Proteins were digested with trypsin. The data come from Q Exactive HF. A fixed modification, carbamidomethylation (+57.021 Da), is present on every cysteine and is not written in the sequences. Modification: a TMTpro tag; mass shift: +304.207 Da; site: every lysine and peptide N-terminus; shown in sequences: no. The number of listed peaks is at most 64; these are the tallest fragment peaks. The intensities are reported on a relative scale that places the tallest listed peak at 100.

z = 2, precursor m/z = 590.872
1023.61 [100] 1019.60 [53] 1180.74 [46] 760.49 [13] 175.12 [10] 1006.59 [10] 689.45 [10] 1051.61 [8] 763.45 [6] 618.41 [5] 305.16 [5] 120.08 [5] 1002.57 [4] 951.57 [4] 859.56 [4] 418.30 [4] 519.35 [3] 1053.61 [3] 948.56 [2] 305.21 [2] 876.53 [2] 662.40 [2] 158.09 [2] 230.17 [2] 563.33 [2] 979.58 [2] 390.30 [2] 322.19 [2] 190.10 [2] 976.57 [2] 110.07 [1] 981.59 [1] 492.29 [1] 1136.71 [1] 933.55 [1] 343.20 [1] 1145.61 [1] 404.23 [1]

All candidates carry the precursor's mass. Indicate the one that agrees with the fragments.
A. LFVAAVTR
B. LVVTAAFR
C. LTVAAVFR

Choice C, LTVAAVFR.

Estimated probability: 0.99
Explained peaks:
* 120.08 = imm. F
* 158.09 = y1-NH3
* 175.12 = y1
* 305.16 = y2-NH3
* 305.21 = whole tag
* 322.19 = y2
* 343.20 = int TVAA
* 390.30 = a1
* 404.23 = y3-NH3
* 418.30 = b1
* 492.29 = y4
* 519.35 = b2
* 563.33 = y5
* 618.41 = b3
* 662.40 = y6
* 689.45 = b4
* 760.49 = b5
* 763.45 = y7
* 859.56 = b6
* 1180.74 = prec